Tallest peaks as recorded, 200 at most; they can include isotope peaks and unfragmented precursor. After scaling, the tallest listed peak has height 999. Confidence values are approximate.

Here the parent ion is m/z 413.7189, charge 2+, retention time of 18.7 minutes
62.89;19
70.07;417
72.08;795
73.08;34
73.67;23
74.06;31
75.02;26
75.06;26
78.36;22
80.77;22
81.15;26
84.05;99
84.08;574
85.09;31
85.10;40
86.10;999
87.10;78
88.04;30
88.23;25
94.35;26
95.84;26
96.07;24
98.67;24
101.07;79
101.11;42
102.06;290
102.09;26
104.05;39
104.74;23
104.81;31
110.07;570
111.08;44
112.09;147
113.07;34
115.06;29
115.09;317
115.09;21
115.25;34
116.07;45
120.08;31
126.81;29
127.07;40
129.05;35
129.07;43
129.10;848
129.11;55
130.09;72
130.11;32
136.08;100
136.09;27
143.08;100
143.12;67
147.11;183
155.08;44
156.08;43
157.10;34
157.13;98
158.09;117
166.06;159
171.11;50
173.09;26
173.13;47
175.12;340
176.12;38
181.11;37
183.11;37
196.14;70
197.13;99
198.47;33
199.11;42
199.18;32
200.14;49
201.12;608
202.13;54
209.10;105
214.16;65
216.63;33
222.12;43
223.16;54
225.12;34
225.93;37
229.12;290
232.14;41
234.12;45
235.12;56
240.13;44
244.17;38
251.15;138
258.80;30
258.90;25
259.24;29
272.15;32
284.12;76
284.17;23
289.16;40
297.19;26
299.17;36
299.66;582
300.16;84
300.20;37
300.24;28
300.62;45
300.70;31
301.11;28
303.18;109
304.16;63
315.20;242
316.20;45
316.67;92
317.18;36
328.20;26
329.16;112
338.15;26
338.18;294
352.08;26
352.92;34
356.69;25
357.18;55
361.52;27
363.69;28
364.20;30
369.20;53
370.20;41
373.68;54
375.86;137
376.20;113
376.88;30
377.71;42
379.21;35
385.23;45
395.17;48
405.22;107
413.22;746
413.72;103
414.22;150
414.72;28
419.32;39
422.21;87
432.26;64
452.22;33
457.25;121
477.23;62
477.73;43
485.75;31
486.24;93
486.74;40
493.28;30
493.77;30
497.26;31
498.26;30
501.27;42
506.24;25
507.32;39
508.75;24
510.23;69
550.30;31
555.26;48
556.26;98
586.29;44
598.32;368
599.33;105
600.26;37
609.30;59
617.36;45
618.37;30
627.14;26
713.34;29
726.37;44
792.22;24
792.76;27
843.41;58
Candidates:
1) VEPGEPAK | 0.95
Modifications: none; Theoretical neutral mass: 825.4232 Da; Bonds covered: 4 of 7; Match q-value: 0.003; Species: Homo sapiens; Observed mass: 825.423 Da; Order not fixed by the main ion series: V1-E2, G4-E5, P6-A7
Assignments: [(70.07, "immonium P"), (72.08, "immonium V"), (73.08, "immonium V 13C"), (84.05, "immonium E-H2O"), (84.08, "immonium K-NH3"), (85.09, "immonium K-NH3 13C"), (101.11, "immonium K"), (102.06, "immonium E"), (129.10, "y1-H2O"), (130.09, "y1-NH3"), (130.11, "y1-H2O 13C"), (147.11, "y1"), (200.14, "y2-H2O"), (201.12, "a2"), (202.13, "a2 13C"), (229.12, "b2"), (284.12, "internal EPG"), (299.66, "y6(2+)"), (315.20, "y3"), (316.20, "y3 13C"), (501.27, "y5"), (598.32, "y6")]

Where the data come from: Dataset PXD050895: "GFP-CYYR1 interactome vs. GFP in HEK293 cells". Organism: Homo sapiens. GFP-Trap pull-down from transfected HEK293 lysates, on-bead trypsin/LysC digestion, C18 StageTip desalting; nanoLC (50 cm C18, 91 min gradient) on Q Exactive HF-X, data-dependent top-20 HCD, label-free quantification. Recorded for this sample: strain: HEK293; material: cell lysate; extract: GFP-Trap affinity pull-down. Proteolytic enzyme: trypsin. Mass spectrometer Q Exactive HF-X, fragmentation HCD.